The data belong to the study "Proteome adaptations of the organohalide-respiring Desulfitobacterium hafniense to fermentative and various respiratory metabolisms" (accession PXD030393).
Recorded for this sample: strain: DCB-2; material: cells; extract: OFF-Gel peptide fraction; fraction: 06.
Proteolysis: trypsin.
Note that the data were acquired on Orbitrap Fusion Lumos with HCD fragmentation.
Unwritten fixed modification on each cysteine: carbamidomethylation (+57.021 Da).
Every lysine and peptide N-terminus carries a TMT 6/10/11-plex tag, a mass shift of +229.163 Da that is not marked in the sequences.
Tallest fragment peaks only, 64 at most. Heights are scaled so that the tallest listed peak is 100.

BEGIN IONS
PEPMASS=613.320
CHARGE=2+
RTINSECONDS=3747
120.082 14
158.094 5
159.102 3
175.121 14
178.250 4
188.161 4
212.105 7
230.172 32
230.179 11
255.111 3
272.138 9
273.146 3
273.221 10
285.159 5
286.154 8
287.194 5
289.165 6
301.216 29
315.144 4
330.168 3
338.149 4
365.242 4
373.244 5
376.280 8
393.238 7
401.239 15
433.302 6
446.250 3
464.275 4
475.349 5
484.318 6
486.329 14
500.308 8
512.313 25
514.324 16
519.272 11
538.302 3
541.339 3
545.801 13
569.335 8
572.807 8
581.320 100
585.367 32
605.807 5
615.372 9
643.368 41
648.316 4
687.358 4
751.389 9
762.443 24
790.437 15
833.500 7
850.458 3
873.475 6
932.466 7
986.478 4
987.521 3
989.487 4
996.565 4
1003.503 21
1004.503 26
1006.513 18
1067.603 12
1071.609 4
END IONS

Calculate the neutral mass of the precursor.
1224.625 Da [(m/z − 1.00728) × 2].

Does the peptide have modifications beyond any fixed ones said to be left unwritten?
Yes. Modification list: oxidation on M6.

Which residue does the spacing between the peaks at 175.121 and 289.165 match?
Taking the difference yields 114.044, in agreement with asparagine (N), residue mass 114.043.

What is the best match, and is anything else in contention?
{"GNIEFM(ox)NR": "99%"}

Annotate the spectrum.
{"immonium F": 120.082, "y1-NH3": 158.094, "y1": 175.121, "tag ion": 230.172, "y2-NH3": 272.138, "b1": 287.194, "y2": 289.165, "a2": 373.244, "b2": 401.239, "a3": 486.329, "b3": 514.324, "y4-CH4SO": 519.272, "prec-CH4SO²⁺": 581.320, "a4": 615.372, "b4": 643.368, "y5-CH4SO": 648.316, "a5": 762.443, "b5": 790.437, "b6-CH4SO": 873.475, "b7-CH4SO": 987.521}

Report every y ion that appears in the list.
y1 and y2.

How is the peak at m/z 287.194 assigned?
The annotation at m/z 287.194 is b1, which stands for the first residue (G), charge 1+.